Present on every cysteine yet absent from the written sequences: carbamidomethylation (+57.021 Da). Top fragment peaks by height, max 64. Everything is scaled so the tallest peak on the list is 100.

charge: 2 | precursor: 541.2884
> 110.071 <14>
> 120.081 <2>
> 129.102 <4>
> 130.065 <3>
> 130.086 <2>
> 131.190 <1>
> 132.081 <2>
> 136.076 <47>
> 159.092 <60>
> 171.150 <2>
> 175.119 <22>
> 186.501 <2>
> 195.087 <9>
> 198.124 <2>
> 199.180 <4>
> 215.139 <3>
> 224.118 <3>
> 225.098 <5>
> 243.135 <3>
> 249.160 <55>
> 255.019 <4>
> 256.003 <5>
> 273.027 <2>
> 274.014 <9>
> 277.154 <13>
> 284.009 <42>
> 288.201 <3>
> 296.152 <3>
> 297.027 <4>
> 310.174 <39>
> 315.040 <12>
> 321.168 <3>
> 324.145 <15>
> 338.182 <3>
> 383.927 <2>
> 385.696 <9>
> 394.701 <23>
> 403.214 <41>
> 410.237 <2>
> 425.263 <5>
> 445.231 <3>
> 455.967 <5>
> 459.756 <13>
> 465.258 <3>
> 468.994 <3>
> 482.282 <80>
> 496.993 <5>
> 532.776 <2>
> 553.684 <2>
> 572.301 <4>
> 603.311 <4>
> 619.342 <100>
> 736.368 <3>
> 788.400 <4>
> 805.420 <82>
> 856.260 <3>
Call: YLWHGHLR [99%]
Error: +0.5 ppm | Explained intensity: 80% | From protein: Ribitol-5-phosphate transferase FKTN (FKTN, O75072) | Residues: 183-190 | Neutral mass: 1080.562 Da | Stretches of unproven order: none
Explained peaks:
Imm-H: 110.071
Imm-Y: 136.076
Imm-W: 159.092
y(1): 175.119
int HG: 195.087
a(2): 249.160
b(2): 277.154
y(2): 288.201
int WH-CO: 296.152
y(5)^2: 310.174
int WH: 324.145
y(6)-NH3^2: 394.701
y(6)^2: 403.214
y(3): 425.263
int HGHL: 445.231
y(7)^2: 459.756
y(4)-NH3: 465.258
y(4): 482.282
parent-NH3^2: 532.776
y(5): 619.342
y(6)-NH3: 788.400
y(6): 805.420

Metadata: Material from Homo sapiens was analysed. The data were collected using HCD fragmentation.